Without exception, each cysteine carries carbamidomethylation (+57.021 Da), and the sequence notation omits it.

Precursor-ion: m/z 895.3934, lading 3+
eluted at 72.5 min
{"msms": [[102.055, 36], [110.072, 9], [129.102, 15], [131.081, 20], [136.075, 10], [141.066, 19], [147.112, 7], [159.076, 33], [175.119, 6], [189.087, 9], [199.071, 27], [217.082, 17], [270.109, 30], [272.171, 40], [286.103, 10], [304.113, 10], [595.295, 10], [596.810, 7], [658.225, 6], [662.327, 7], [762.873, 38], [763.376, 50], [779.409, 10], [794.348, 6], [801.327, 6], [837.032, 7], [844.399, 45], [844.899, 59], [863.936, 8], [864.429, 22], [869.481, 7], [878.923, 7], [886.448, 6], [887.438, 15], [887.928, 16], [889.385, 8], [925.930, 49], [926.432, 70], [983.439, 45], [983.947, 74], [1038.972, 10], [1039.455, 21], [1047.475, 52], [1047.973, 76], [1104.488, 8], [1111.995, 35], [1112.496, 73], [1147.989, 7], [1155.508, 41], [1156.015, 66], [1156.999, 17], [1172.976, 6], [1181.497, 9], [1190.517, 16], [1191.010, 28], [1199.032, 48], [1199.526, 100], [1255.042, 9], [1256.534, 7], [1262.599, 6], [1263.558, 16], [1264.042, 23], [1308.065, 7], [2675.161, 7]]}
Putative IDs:
- ASESSEQDYYSNMRQEALGHEPR	near certain
Formula: C110H166N34O43S | Monoisotopic mass: 2683.1569 Da | Error: +0.6 ppm | Explained intensity: 81% | Cleavages seen: 15 of 22 | Protein's organism: Homo sapiens | Observed mass: 2683.158 Da
Peak labels: 175.119 y1 +R | 272.171 y2 +P | 595.295 y5 +GHE | 779.409 y7 +AL | 596.810 y10 2+ +RQE | 662.327 y11 2+ +M | 762.873 y13 2+ +SN | 844.399 y14 2+ +Y | 925.930 y15 2+ +Y | 983.439 y16 2+ +D | 1047.475 y17 2+ +Q | 1111.995 y18 2+ +E | 1155.508 y19 2+ +S | 1199.032 y20 2+ +S | 1263.558 y21 2+ +E | 159.076 b2 +AS | 1038.972 y17-NH3 2+ | 1190.517 y20-NH3 2+ | 1255.042 y21-NH3 2+ | 141.066 b2-H2O | 270.109 b3-H2O | 131.081 a2 | 889.385 parent-H2O 3+ | 286.103 internal SES-H2O | 304.113 internal SES | 102.055 imm E | 110.072 imm H | 136.075 imm Y | 763.376 y13 2+ iso1 | 844.899 y14 2+ iso1 | 926.432 y15 2+ iso1 | 983.947 y16 2+ iso1 | 1047.973 y17 2+ iso1 | 1112.496 y18 2+ iso1 | 1156.015 y19 2+ iso1 | 1191.010 y20-NH3 2+ iso1 | 1199.526 y20 2+ iso1

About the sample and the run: The specimen is from Homo sapiens. Sample details: method: Q Exactive, LC-MS/MS. Digest: trypsin. MS/MS fragmentation: HCD.